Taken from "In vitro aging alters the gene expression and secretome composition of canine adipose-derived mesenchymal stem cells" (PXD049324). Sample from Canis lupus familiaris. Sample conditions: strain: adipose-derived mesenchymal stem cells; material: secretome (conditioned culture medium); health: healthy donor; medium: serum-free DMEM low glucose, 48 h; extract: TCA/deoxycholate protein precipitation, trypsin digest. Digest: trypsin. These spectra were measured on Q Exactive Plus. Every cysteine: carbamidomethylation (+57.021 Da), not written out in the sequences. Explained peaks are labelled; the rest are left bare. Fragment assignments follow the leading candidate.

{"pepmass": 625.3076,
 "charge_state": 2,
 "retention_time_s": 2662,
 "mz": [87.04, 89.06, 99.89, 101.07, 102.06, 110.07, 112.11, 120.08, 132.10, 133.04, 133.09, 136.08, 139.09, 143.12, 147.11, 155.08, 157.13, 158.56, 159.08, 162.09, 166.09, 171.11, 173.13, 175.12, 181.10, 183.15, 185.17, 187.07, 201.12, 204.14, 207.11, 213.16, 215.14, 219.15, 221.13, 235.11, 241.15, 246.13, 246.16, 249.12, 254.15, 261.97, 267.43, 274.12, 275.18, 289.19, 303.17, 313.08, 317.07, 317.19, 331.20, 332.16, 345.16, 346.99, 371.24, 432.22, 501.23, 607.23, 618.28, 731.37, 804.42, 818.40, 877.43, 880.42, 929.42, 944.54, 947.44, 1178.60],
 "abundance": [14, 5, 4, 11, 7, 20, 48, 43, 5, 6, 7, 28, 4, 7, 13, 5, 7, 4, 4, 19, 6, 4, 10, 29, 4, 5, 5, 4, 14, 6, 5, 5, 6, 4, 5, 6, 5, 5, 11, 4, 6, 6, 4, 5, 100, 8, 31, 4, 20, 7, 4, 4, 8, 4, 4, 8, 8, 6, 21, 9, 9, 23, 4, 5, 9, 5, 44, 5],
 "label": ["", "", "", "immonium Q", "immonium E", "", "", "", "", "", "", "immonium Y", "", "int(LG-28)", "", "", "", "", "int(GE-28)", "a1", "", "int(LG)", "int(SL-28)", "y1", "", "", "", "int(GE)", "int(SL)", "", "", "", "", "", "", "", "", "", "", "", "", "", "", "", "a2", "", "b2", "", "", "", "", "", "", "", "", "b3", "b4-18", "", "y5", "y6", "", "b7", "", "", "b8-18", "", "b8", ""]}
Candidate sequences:
1. [+26.0157]-YLESLGEEQR (85%)
2. other (15%)
PTMs: an acetaldehyde adduct on the N-terminus
Precursor mass error: +1.6 ppm
Intensity explained: 50%
Bonds covered: 7 of 9
Species: Canis lupus
Neutral mass: 1248.601 Da
Order not fixed by the main ion series: Y1-L2, G6-E7